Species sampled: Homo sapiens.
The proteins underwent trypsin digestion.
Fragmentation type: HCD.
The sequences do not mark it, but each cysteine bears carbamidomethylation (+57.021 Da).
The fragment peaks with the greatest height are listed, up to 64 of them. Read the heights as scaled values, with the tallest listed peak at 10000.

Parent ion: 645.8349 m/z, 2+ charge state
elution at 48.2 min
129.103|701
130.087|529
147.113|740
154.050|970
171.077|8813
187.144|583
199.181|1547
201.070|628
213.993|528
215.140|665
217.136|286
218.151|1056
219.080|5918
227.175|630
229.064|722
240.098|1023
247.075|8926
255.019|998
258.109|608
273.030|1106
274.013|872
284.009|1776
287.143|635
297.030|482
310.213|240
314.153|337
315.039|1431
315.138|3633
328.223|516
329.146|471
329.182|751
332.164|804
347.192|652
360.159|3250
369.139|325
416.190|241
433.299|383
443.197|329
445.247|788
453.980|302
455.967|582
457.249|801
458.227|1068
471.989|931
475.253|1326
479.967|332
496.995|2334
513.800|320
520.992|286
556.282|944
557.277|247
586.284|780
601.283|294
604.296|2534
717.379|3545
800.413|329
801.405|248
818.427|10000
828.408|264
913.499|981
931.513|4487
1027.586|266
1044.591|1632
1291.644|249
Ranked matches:
1. N(deam)MLLTLEQEAK	firm
Modified residues: deamidation on N1 | Chemical formula: C55H95N13O20S | Cleavages seen: 9 of 10 | Organism: Homo sapiens | Precursor neutral mass: 1289.655 Da | Stretches of unproven order: N1-M2
Peak annotations:
- 129.103: y1-H2O
- 130.087: y1-NH3
- 147.113: y1
- 187.144: internal LT-CO
- 199.181: internal LL-CO
- 215.140: internal LT
- 218.151: y2
- 219.080: a2
- 227.175: internal LL
- 229.064: b2-H2O
- 240.098: internal EQ-H2O
- 247.075: b2
- 258.109: internal EQ
- 310.213: internal LLT-H2O
- 328.223: internal LLT
- 329.146: internal QEA
- 329.182: y3-H2O
- 332.164: a3
- 347.192: y3
- 360.159: b3
- 458.227: y4-NH3
- 475.253: y4
- 513.800: y9-H2O^2+
- 556.282: b5-H2O
- 586.284: y5-H2O
- 604.296: y5
- 717.379: y6
- 800.413: y7-H2O
- 801.405: y7-NH3
- 818.427: y7
- 913.499: y8-H2O
- 931.513: y8
- 1044.591: y9